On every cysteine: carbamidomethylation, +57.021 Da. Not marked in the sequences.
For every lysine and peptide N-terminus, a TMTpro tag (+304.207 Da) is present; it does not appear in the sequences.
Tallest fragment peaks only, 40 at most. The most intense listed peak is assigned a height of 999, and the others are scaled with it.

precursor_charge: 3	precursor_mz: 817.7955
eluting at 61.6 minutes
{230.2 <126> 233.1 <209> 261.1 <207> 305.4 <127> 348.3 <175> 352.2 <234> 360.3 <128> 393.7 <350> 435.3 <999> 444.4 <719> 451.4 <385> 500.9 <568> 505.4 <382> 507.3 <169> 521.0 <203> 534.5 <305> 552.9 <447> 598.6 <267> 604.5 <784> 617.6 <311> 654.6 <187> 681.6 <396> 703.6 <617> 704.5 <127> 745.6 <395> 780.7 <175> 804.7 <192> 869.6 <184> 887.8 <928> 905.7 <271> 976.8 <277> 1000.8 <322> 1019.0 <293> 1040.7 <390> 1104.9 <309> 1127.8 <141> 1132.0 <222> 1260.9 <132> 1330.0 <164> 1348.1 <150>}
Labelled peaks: b6-H2O (887.8), b3 (604.5), b4 (703.6), y6²⁺ (552.9), y3 (745.6), y1 (451.4), b2 (505.4), b7-H2O or b15²⁺ (1000.8), y6 (1104.9), b7 (1019.0), b6 (905.7), y2 (598.6), b8 (1132.0), b5 or b12²⁺ (804.7), b10-H2O (1330.0), b10 (1348.1), b9 (1260.9), b4 13C (704.5)
Possible peptides:
- TVVVTTILESPYVM(+15.99)M(+15.99)K, probability 0.99
Formula: C98[13C]14H189N19[15N]4O32S2 | Calculated mass: 2450.3662 Da | Precursor error: -0.6 ppm | Organism: Mus musculus | Measured neutral mass: 2450.365 Da

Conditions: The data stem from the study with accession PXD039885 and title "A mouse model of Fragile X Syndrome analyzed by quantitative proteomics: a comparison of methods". The material is from Mus musculus. The digestion used trypsin. Run on Orbitrap Eclipse, fragmented with HCD. Fragment masses are of low resolution, good to about 0.5 m/z.